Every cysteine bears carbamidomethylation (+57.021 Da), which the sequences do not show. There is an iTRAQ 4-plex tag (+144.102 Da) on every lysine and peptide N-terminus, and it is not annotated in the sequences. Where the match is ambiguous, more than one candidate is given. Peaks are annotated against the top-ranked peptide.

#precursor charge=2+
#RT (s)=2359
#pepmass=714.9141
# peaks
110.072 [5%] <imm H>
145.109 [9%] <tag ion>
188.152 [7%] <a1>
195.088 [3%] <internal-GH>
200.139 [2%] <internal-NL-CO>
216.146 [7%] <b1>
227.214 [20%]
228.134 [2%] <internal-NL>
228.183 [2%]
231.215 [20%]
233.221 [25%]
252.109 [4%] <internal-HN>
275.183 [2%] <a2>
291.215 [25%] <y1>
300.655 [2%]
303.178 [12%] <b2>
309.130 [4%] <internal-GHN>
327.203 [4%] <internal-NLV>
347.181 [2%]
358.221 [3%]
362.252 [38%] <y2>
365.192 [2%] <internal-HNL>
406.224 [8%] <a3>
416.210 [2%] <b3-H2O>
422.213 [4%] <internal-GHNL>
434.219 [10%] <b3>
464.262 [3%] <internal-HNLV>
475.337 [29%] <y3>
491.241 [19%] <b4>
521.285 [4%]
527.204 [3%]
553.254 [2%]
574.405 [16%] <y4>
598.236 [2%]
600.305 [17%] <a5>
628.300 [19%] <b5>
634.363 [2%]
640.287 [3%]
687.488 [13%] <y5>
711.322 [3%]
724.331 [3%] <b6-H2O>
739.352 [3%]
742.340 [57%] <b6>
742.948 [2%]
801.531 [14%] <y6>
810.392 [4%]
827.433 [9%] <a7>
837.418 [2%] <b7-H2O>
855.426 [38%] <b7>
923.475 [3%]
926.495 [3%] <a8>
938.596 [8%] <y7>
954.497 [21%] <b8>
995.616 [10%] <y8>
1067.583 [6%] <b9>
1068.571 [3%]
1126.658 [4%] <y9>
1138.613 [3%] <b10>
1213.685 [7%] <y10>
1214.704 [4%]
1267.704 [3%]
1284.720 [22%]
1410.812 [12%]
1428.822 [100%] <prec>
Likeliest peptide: ASMGHNLVIAK
Certainty: high
Monoisotopic mass: 1427.8162 Da; Protein: Outer membrane protein H.8 (P07211); Protein's organism: Neisseria gonorrhoeae; Precursor neutral mass: 1427.814 Da; Order taken from the database: none

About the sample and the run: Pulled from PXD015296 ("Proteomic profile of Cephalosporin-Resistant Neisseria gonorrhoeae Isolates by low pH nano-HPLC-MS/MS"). The sample was prepared from Neisseria gonorrhoeae. The sample: material: cells; medium: GC agar; time: 20 h growth; extract: whole-cell lysate, tryptic peptides; itraq channels: reference strain ATCC 49226 (114) and three cephalosporin-resistant clinical isolates (115, 116, 117). Proteins were digested with trypsin. Spectra from Q Exactive.